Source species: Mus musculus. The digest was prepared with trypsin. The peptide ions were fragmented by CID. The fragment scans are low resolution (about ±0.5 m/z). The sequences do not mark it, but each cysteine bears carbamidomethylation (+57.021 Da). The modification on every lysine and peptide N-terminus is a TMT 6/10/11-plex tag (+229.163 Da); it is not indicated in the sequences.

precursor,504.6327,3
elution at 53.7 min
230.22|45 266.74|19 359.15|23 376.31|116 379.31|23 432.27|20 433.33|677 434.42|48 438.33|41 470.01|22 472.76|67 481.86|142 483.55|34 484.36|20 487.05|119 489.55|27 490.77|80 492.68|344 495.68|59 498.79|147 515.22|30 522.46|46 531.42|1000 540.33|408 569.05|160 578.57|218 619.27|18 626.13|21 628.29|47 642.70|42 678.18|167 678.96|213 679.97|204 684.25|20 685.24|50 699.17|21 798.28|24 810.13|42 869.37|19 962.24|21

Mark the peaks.
376.31 y1, 433.33 y2, 434.42 y2 M+1, 438.33 b7-H2O++, 481.86 b8-H2O++, 483.55 y8++, 490.77 b8++, 498.79 precursor-H2O+++, 531.42 b9-H2O++, 540.33 b9++, 569.05 b10++, 619.27 y4

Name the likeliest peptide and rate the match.
LGFTGSTSVGK, 0.99

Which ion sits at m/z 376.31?
Identity of m/z 376.31: y1 - the last residue (K), charge 1+.

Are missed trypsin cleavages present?
Missed cleavages: none.

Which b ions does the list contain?
b8, b9 and b10.

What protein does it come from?
Mitochondrial 10-formyltetrahydrofolate dehydrogenase (Aldh1l2, Q8K009), residues 667 to 677.